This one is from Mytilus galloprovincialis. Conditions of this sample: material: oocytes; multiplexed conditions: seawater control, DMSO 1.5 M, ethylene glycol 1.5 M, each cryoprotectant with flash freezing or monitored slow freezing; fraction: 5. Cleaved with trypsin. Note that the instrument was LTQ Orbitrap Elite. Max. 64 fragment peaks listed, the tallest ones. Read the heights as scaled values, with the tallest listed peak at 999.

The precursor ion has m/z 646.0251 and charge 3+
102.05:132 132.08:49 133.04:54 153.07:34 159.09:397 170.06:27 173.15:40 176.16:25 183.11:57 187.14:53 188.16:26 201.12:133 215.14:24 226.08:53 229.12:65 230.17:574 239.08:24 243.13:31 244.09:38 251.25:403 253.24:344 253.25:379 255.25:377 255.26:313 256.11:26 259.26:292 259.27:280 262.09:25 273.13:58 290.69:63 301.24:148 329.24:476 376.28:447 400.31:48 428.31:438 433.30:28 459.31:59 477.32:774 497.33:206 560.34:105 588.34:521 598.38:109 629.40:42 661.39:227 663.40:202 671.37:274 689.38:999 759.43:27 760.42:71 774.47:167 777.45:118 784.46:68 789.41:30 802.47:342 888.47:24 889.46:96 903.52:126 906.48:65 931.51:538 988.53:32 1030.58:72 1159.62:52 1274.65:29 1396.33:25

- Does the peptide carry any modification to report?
  Yes, it is modified: a TMT 6/10/11-plex tag on the N-terminus, carbamidomethylation on C3 and a TMT 6/10/11-plex tag on K12.

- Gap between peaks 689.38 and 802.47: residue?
  The residue mass of leucine or isoleucine (L/I) is 113.08, which matches the gap of 113.09.

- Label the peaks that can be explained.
    102.05 E immonium
  133.04 C(cam) immonium
  159.09 W immonium
  187.14 TI-CO internal
  201.12 EV-CO internal
  215.14 TI internal
  226.08 EN-H2O internal
  229.12 EV internal
  230.17 whole tag
  243.13 IE internal
  244.09 EN internal
  262.09 C(+57.02)T internal
  301.24 a1
  329.24 b1
  376.28 y1
  400.31 a2
  428.31 b2
  459.31 y2-H2O
  477.32 y2
  560.34 a3
  588.34 b3
  661.39 a4
  663.40 y3
  671.37 b4-H2O
  689.38 b4
  759.43 y4-H2O
  760.42 y4-NH3
  774.47 a5
  777.45 y4
  784.46 b5-H2O
  802.47 b5
  888.47 y5-H2O
  889.46 y5-NH3
  906.48 y5
  931.51 b6
  988.53 y6-NH3
  1030.58 b7
  1159.62 b8

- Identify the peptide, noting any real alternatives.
    (+229.16)-VVC(+57.02)TIEVENWTK(+229.16): 0.99

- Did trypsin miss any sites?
  No missed cleavages.

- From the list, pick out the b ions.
  b1, b2, b3, b4, b5, b6, b7 and b8.

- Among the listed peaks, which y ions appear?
  y1, y2, y3, y4 and y5.